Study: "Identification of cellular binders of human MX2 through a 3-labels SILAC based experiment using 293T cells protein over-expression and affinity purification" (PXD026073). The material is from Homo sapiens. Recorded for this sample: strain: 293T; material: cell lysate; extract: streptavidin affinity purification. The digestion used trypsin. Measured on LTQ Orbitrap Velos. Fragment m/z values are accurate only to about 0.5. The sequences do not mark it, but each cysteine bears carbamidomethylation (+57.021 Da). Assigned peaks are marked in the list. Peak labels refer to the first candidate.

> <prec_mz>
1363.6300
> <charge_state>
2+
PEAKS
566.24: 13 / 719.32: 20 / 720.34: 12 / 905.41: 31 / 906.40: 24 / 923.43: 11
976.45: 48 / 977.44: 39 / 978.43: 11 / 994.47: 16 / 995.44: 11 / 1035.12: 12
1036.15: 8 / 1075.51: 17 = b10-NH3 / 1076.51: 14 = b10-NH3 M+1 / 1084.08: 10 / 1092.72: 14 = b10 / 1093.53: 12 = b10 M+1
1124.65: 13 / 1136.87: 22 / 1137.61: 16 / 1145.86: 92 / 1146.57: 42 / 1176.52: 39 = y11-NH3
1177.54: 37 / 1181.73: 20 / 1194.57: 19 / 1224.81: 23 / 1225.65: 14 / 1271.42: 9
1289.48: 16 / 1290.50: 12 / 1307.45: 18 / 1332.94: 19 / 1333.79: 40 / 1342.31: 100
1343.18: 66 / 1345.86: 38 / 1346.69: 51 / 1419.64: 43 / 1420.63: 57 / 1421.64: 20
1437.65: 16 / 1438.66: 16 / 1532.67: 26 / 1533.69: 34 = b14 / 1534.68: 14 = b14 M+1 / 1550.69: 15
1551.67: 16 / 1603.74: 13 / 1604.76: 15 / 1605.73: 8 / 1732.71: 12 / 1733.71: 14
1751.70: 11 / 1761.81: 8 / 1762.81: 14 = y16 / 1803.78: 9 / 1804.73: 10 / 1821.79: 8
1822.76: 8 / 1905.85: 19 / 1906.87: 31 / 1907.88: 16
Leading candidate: ADSHKEQAPKPSEQKDSEQGSGQSK[+43.0058]
Reliability: 35%
Lower-ranked matches: VPSSLDIFTAYNETLQCSHECVR, probability 20%
Measured neutral mass: 2725.245 Da